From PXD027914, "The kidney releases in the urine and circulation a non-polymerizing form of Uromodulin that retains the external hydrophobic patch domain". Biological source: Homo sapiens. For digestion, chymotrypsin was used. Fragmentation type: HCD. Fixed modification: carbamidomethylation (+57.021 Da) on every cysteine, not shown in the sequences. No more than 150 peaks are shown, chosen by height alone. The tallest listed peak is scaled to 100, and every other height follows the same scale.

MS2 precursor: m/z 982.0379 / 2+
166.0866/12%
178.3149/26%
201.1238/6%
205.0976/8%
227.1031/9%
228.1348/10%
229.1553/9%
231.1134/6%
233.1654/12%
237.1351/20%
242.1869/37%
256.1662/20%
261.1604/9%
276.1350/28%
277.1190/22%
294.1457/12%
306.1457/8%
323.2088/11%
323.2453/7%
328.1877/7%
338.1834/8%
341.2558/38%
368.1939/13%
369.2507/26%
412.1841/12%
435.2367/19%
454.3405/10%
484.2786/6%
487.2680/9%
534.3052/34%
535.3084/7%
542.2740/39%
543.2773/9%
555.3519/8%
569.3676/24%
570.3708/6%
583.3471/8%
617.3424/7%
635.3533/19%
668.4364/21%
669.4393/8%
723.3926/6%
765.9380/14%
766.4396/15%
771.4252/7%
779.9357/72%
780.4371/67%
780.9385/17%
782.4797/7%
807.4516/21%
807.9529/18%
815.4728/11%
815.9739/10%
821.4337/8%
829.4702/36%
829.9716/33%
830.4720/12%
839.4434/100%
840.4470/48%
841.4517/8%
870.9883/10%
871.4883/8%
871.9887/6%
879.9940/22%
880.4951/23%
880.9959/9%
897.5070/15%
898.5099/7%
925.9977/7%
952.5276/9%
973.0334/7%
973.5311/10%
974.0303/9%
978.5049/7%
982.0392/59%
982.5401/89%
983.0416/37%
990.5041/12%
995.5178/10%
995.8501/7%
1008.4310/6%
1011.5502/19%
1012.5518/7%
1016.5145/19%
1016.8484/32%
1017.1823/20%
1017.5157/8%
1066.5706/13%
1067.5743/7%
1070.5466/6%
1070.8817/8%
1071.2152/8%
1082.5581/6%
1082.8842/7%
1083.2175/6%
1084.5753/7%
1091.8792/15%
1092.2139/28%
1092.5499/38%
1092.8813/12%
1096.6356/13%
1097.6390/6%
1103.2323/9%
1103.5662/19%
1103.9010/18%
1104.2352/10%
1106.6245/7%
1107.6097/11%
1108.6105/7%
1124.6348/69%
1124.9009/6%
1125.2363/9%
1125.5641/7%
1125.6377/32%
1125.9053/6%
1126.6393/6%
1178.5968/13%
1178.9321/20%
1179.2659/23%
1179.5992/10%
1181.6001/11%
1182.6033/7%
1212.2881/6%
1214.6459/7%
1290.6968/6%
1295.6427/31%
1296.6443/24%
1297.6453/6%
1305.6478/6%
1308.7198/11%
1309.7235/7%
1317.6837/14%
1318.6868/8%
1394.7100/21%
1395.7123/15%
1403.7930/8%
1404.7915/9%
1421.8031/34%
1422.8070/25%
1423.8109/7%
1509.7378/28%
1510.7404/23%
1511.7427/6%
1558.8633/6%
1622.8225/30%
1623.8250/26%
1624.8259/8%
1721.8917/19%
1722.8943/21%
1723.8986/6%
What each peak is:
ion	m/z
y1 +W	205.0976
y2 +T	306.1457
y4 +HV	542.2740
y7 +PSI	839.4434
y8 +I	952.5276
y9 +N	1066.5706
y10 +D	1181.6001
y11 +N	1295.6427
y12 +V	1394.7100
y13 +D	1509.7378
y14 +L	1622.8225
y15 +V	1721.8917
b2 +IK	242.1869
b3 +V	341.2558
b4 +L	454.3405
b5 +D	569.3676
b6 +V	668.4364
b7 +N	782.4797
b8 +D	897.5070
b9 +N	1011.5502
b10 +I	1124.6348
b12 +PS	1308.7198
b13 +I	1421.8031
b14 +H	1558.8633
b14++	779.9357
b15++ +V	829.4702
b16++ +T	879.9940
y7-H2O	821.4337
b3-H2O	323.2453
b10-H2O	1106.6245
b10-NH3	1107.6097
b13-H2O	1403.7930
b14-NH3++	771.4252
b16-H2O++	870.9883
a10	1096.6356
prec-H2O++	973.0334
prec-NH3++	973.5311
prec++	982.0392
int. SI	201.1238
int. NI	228.1348
int. HV	237.1351
int. VLD	328.1877
int. SIH	338.1834
int. PSIH	435.2367
int. PSIHV	534.3052
int. PSIHVT	635.3533
int. PSIHV M+1	535.3084
y4 M+1	543.2773
b5 M+1	570.3708
b6 M+1	669.4393
b14++ M+1	780.4371
b14++ M+2	780.9385
b15++ M+1	829.9716
b15++ M+2	830.4720
y7 M+1	840.4470
y7 M+2	841.4517
b16-H2O++ M+1	871.4883
b16-H2O++ M+2	871.9887
b16++ M+1	880.4951
b16++ M+2	880.9959
b8 M+1	898.5099
prec-NH3++ M+1	974.0303
prec++ M+1	982.5401
prec++ M+2	983.0416
b9 M+1	1012.5518
y9 M+1	1067.5743
a10 M+1	1097.6390
b10-NH3 M+1	1108.6105
y10 M+1	1182.6033
y11 M+1	1296.6443
y11 M+2	1297.6453
b12 M+1	1309.7235
y12 M+1	1395.7123
b13-H2O M+1	1404.7915
b13 M+1	1422.8070
b13 M+2	1423.8109
y13 M+1	1510.7404
y13 M+2	1511.7427
y14 M+1	1623.8250
y14 M+2	1624.8259
y15 M+1	1722.8943
y15 M+2	1723.8986
Ranked matches:
- IKVLDVNDNIPSIHVTW, probability 99%
Modified residues: none
Chemical formula: C90H143N23O26
Mass error: +1.9 ppm
Bonds covered: 14 of 16
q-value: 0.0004
Protein's organism: Homo sapiens
Observed mass: 1962.061 Da